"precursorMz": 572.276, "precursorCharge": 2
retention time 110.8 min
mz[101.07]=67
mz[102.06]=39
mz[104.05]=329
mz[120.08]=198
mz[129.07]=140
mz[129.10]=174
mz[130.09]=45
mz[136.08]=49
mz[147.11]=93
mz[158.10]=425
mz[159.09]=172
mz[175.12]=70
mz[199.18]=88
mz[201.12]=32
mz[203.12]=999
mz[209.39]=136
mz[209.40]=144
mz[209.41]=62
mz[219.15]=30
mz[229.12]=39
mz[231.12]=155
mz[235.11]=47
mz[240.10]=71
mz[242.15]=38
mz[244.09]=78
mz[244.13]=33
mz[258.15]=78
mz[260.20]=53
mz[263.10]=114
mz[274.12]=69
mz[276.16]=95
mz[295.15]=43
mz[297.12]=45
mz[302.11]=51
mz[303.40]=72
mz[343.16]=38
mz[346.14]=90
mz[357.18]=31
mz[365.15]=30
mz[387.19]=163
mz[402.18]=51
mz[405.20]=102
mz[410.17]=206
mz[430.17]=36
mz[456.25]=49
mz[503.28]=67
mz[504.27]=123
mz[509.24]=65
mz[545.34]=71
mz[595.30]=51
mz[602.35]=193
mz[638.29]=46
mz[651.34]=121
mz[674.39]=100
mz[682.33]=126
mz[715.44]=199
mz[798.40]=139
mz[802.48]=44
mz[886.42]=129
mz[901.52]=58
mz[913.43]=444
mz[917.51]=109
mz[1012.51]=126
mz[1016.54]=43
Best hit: MVDFFVEEK (0.99)
Mods: none
Explained intensity: 55%
Source protein: Hydroxysteroid dehydrogenase-like protein 2 (Hsdl2, Q9VB10)
Location: 272-280
Protein's organism: Drosophila melanogaster
Measured neutral mass: 1142.537 Da
Order taken from the database: none
Assignments:
mz[101.07]=67 [n/a]
mz[102.06]=39 [imm. E]
mz[104.05]=329 [imm. M]
mz[120.08]=198 [imm. F]
mz[129.07]=140 [n/a]
mz[129.10]=174 [y_1-H2O]
mz[130.09]=45 [y_1-NH3]
mz[136.08]=49 [n/a]
mz[147.11]=93 [y_1]
mz[158.10]=425 [n/a]
mz[159.09]=172 [n/a]
mz[175.12]=70 [n/a]
mz[199.18]=88 [n/a]
mz[201.12]=32 [VE-CO internal]
mz[203.12]=999 [a_2]
mz[209.39]=136 [n/a]
mz[209.40]=144 [n/a]
mz[209.41]=62 [n/a]
mz[219.15]=30 [n/a]
mz[229.12]=39 [VE internal]
mz[231.12]=155 [b_2]
mz[235.11]=47 [DF-CO internal]
mz[240.10]=71 [n/a]
mz[242.15]=38 [n/a]
mz[244.09]=78 [n/a]
mz[244.13]=33 [n/a]
mz[258.15]=78 [y_2-H2O]
mz[260.20]=53 [n/a]
mz[263.10]=114 [DF internal]
mz[274.12]=69 [n/a]
mz[276.16]=95 [y_2]
mz[295.15]=43 [FF internal]
mz[297.12]=45 [n/a]
mz[302.11]=51 [n/a]
mz[303.40]=72 [n/a]
mz[343.16]=38 [n/a]
mz[346.14]=90 [b_3]
mz[357.18]=31 [n/a]
mz[365.15]=30 [n/a]
mz[387.19]=163 [y_3-H2O]
mz[402.18]=51 [n/a]
mz[405.20]=102 [y_3]
mz[410.17]=206 [DFF internal]
mz[430.17]=36 [n/a]
mz[456.25]=49 [n/a]
mz[503.28]=67 [n/a]
mz[504.27]=123 [y_4]
mz[509.24]=65 [VDFF internal]
mz[545.34]=71 [n/a]
mz[595.30]=51 [n/a]
mz[602.35]=193 [n/a]
mz[638.29]=46 [n/a]
mz[651.34]=121 [y_5]
mz[674.39]=100 [n/a]
mz[682.33]=126 [n/a]
mz[715.44]=199 [n/a]
mz[798.40]=139 [y_6]
mz[802.48]=44 [n/a]
mz[886.42]=129 [n/a]
mz[901.52]=58 [n/a]
mz[913.43]=444 [y_7]
mz[917.51]=109 [n/a]
mz[1012.51]=126 [y_8]
mz[1016.54]=43 [n/a]

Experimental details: The sample under study is from Drosophila melanogaster. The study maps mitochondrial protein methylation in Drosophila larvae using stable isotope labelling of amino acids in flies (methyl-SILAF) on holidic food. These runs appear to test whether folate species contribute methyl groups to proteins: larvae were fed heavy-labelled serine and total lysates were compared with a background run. The enzyme used for digestion was trypsin. Fragmented by HCD.